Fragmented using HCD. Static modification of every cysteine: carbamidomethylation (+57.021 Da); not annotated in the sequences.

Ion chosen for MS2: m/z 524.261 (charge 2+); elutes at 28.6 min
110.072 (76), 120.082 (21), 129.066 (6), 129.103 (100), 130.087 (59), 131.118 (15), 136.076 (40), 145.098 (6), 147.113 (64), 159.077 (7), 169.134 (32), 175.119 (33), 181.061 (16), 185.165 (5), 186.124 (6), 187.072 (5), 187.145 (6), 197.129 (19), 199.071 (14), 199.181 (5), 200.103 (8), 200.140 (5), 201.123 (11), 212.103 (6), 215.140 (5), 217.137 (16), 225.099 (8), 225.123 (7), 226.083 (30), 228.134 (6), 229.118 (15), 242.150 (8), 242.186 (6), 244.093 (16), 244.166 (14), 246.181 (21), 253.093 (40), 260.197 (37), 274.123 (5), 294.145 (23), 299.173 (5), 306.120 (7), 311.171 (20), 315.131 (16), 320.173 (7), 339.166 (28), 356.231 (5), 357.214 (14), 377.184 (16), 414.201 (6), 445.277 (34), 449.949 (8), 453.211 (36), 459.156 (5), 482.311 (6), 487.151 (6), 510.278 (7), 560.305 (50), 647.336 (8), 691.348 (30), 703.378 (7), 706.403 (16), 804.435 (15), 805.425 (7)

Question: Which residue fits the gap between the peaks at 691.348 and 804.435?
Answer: The difference is 113.087, which corresponds to leucine or isoleucine (L/I), residue mass 113.084.

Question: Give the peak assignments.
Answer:
147.11	y1
246.18	y2
445.28	y4
560.31	y5
691.35	y6
804.44	y7
244.09	b2
129.10	y1-H2O
130.09	y1-NH3
356.23	y3-H2O
357.21	y3-NH3
226.08	b2-H2O
339.17	b3-H2O
299.17	int. AQV
315.13	int. DAQ
414.20	int. DAQV

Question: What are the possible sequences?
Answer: ENLMDAQVK (confidence 99%)

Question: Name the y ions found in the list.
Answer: y1, y2, y4, y5, y6 and y7.

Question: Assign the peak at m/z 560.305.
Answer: m/z 560.305, ion y5, the last 5 residues (DAQVK), charge 1+.

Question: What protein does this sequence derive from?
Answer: T-complex protein 1 subunit theta (CCT8, P50990), residues 273 to 281.

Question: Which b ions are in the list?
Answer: b2.